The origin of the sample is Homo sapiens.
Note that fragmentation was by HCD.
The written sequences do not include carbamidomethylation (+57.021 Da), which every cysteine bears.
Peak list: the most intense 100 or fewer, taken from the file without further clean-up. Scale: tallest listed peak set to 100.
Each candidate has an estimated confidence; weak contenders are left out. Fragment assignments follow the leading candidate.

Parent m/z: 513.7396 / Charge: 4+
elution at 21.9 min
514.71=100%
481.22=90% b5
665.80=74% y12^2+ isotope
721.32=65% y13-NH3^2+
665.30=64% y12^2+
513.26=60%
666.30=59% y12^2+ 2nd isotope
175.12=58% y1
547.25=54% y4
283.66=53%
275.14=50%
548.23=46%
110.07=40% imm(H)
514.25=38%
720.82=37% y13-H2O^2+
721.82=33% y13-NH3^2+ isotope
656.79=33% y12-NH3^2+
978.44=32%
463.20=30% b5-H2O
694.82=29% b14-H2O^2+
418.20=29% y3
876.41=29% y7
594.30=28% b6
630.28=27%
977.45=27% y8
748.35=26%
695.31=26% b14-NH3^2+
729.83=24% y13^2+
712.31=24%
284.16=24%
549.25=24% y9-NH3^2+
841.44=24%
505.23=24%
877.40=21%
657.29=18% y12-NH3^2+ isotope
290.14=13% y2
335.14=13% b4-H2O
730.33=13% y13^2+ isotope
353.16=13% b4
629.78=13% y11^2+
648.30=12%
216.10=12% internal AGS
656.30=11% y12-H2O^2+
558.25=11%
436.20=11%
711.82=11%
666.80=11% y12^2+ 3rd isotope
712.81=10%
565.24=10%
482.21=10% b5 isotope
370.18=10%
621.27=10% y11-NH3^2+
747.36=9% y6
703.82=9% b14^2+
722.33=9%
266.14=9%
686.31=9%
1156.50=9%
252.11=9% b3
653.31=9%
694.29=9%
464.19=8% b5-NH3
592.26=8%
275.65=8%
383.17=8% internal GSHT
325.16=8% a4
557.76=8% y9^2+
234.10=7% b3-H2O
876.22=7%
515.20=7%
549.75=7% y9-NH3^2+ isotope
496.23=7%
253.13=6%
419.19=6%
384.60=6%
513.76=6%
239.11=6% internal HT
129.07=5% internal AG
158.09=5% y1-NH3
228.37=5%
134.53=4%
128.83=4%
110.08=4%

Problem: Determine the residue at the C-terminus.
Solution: R (arginine).

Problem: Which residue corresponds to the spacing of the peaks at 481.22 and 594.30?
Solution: The spacing comes out at 113.08. That corresponds to leucine or isoleucine (L/I), residue mass 113.08.

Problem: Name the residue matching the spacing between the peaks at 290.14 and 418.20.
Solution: Between the peaks lies a gap of 128.06, matching glutamine (Q), for which the residue mass is 128.06.

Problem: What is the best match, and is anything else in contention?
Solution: GGHTQIQ(deam)AGSHTETVEQDR
Probability correct: 95%
Alternative assignments: none in contention